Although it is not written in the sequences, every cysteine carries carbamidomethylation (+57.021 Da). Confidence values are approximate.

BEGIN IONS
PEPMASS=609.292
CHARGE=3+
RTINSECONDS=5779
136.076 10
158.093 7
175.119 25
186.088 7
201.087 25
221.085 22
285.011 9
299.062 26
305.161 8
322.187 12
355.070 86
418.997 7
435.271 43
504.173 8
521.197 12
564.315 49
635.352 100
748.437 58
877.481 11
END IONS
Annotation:
136.08  immonium Y
158.09  a2
175.12  y1
186.09  b2
201.09  internal-AE
305.16  y2-NH3
322.19  y2
435.27  y3
504.17  b5-NH3
521.20  b5
564.32  y4
635.35  y5
748.44  y6
877.48  y7
Interpretation: NADGYIDAEELAEIFR 99%
Mods: none; Molecular formula: C80H120N20O29; Calculated mass: 1824.8530 Da; Cleavages seen: 9 of 15; Source protein: Troponin C, skeletal muscle (Tnnc2, P20801); Residues: 106-121; Residues the ladder does not order: N1-A2, D3-Y5, I6-E9

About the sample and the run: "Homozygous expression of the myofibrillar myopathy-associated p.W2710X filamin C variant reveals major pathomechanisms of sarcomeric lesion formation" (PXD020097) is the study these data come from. The sample comes from Mus musculus. The study examines homozygous knock-in mice carrying the myofibrillar myopathy-associated filamin C p.W2711X truncation to uncover mechanisms of sarcomeric lesion formation. Type I and type II fibers were laser-microdissected from soleus muscle of homozygous and wild-type mice and compared by label-free spectral-counting proteomics. Conditions of this sample: material: soleus muscle fiber sarcoplasm, laser-microdissected; extract: tryptic digest. The protease used was trypsin. Note that the instrument was Q Exactive.